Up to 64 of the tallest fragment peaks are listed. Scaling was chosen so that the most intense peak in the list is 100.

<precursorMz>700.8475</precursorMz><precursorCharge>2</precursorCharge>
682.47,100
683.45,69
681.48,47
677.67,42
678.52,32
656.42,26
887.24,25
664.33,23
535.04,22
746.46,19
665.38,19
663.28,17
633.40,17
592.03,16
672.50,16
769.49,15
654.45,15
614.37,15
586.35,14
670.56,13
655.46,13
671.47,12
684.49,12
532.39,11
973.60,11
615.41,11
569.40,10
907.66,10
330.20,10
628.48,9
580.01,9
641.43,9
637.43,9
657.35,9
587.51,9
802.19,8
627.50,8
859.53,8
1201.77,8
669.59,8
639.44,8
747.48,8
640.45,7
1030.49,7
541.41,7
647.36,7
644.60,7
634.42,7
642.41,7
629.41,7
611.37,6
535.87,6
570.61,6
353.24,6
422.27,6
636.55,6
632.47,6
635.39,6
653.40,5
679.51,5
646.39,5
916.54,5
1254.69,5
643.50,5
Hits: {"ELQNFLSM[Oxidation]FQK": "good"}
PTMs: oxidation on M8
Formula: C63H97N15O19S
Intensity explained: 13%
Backbone bonds with an ion: 8 of 10
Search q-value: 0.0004
Protein: WASH complex subunit 5 (WASHC5, Q12768)
Organism: Homo sapiens
Observed mass: 1399.680 Da
Order not fixed by the main ion series: F9-K11
Ion assignments: 353.24: b(3)-18 | 422.27: y(3) | 569.40: y(4) | 580.01: y(9)(2+) | 614.37: b(5)-18 | 632.47: b(5) | 636.55: y(10)(2+) | 656.42: y(5) | 657.35: y(5) iso1 | 769.49: y(6) | 916.54: y(7) | 1030.49: y(8)

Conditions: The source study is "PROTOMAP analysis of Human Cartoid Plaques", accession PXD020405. The sample under study is from Homo sapiens. Recorded for this sample: material: carotid atherosclerotic plaque tissue; clinical group: carotid atherosclerosis; method: SDS-PAGE in-gel tryptic digest, label-free LC-MS/MS; fraction: gel band 4. Protein digestion was performed with trypsin. Fragmentation type: CID. Fragment masses are of low resolution, good to about 0.5 m/z.